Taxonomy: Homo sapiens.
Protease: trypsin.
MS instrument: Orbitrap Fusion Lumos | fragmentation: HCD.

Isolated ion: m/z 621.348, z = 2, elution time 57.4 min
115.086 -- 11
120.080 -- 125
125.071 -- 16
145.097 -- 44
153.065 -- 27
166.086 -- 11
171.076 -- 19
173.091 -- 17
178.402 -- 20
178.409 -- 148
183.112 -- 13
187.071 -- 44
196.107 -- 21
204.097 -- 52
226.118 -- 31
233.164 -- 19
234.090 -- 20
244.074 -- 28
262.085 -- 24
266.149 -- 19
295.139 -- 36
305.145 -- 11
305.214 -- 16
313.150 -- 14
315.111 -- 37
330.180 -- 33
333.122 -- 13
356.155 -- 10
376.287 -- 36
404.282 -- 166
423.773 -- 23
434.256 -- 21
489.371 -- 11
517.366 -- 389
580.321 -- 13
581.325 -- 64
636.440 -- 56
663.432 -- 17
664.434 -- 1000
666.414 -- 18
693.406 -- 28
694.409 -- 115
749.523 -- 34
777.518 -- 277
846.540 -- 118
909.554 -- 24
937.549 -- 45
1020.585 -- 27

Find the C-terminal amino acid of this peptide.
Asparagine (N).

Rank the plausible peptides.
[+304.2071]-VLFIC[+57.0215]TAN
Reliability: secure, 99%

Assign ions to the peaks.
204.097 is y2, 305.145 is y3, 404.282 is b1, 517.366 is b2, 664.434 is b3, 777.518 is b4, 937.549 is b5, 187.071 is y2-NH3, 1020.585 is b6-H2O, 376.287 is a1, 489.371 is a2, 636.440 is a3, 749.523 is a4, 909.554 is a5, 145.097 is internal TA-CO, 173.091 is internal TA, 234.090 is internal C[+57.0215]T-CO, 244.074 is internal C[+57.0215]T-H2O, 262.085 is internal C[+57.0215]T, 315.111 is internal C[+57.0215]TA-H2O, 333.122 is internal C[+57.0215]TA, 120.080 is imm F, 305.214 is cleaved tag

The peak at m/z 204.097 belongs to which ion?
You are looking at y2 at m/z 204.097, which corresponds to the last 2 residues (AN), charge 1+.

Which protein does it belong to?
Lon protease homolog, mitochondrial (LONP1, P36776), residues 633 to 640.

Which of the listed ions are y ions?
y2 and y3.